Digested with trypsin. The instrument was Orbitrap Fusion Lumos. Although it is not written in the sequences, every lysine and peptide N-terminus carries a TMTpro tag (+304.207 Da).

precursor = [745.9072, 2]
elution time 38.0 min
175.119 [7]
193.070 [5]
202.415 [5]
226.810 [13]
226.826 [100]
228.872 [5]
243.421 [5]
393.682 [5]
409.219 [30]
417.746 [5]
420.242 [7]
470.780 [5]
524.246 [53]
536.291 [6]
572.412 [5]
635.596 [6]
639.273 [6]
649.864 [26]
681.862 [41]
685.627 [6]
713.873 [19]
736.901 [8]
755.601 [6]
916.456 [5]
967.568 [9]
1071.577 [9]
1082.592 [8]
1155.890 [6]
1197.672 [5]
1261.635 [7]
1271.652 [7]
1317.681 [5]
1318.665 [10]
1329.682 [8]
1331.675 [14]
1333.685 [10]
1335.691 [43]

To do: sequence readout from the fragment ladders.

Precursor record: m/z 745.9072 | charge 2+ | neutral mass 1489.800 Da.

y ions in order from the C-terminus, measured from water plus a proton (19.018):
y1 175.119: +156.101 = R
y3 409.219: +234.100 = a gap (could be A + Y, or F + S, or H + P, in either order)
y4 524.246: +115.027 = D
y5 639.273: +115.027 = a gap consistent with D
y6 1071.577: +432.304 = K(+304.21)
Remaining mass between the last y ion and MH+: 419.23 = D with the terminal +304.21

The b series is read from the N-terminus and starts from a proton (1.007):
b1 420.242: +419.235 = D with the terminal +304.21
b3 967.568: +547.326 = a gap (could be D + K(+304.21), in either order)
b4 1082.592: +115.024 = D
Beyond the last b ion, up to the whole peptide (MH+, less water): 390.20 = an unread stretch

So far the sequence reads DK[115.027]D[234.100]R, with masses in place of the unread parts.

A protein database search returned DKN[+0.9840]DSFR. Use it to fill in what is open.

115.027 = N[+0.9840] (calculated 115.027)
234.100 = SF (calculated 234.100)
Peptide mass: 1489.802 Da (calculated).

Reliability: confident
Peak labels: 175.119: y1 | 409.219: y3 | 524.246: y4 | 639.273: y5 | 1071.577: y6 | 536.291: y6++ | 420.242: b1 | 967.568: b3 | 1082.592: b4 | 736.901: parent-H2O++